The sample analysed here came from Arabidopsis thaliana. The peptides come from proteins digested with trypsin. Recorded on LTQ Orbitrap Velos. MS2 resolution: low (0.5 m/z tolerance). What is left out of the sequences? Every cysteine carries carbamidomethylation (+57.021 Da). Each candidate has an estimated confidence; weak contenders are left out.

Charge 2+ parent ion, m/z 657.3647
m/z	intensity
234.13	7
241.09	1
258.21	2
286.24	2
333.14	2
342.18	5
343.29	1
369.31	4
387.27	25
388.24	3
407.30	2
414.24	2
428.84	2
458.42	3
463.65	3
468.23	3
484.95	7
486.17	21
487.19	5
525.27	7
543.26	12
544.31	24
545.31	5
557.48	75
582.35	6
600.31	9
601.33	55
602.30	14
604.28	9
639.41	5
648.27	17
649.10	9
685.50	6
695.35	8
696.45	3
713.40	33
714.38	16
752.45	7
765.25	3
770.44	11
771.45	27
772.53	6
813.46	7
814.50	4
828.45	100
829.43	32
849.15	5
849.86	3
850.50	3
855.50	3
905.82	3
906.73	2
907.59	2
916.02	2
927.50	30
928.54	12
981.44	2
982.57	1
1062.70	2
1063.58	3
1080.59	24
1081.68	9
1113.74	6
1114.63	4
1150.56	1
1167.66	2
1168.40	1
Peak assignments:
- y2, 234.13
- y3, 333.14
- b3-H2O, 369.31
- b3, 387.27
- b3 isotope, 388.24
- a4, 458.42
- b4-H2O, 468.23
- b4, 486.17
- b4 isotope, 487.19
- b5-H2O, 525.27
- b5, 543.26
- y5, 544.31
- y5 isotope, 545.31
- y11²⁺, 557.48
- b6-H2O, 582.35
- b6, 600.31
- y6, 601.33
- y6 isotope, 602.30
- precursor-H2O²⁺, 648.27
- a7, 685.50
- b7-H2O, 695.35
- b7, 713.40
- y7, 714.38
- b8-H2O, 752.45
- b8, 770.44
- y8, 771.45
- y8 isotope, 772.53
- y9, 828.45
- y9 isotope, 829.43
- y10, 927.50
- y10 isotope, 928.54
- b10, 981.44
- b10 isotope, 982.57
- b11-H2O, 1062.70
- b11-NH3, 1063.58
- b11, 1080.59
- b11 isotope, 1081.68
- y11, 1113.74
- y11 isotope, 1114.63
- b12-NH3, 1150.56
- b12, 1167.66
Peptide: SLWVGGIGPNVSK 99%
Modifications: none
Molecular formula: C60H96N16O17
Monoisotopic mass: 1312.7139 Da
Precursor error: +0.7 ppm
Intensity explained: 88%
Neutral mass: 1312.715 Da
Stretches of unproven order: S1-L2, P9-N10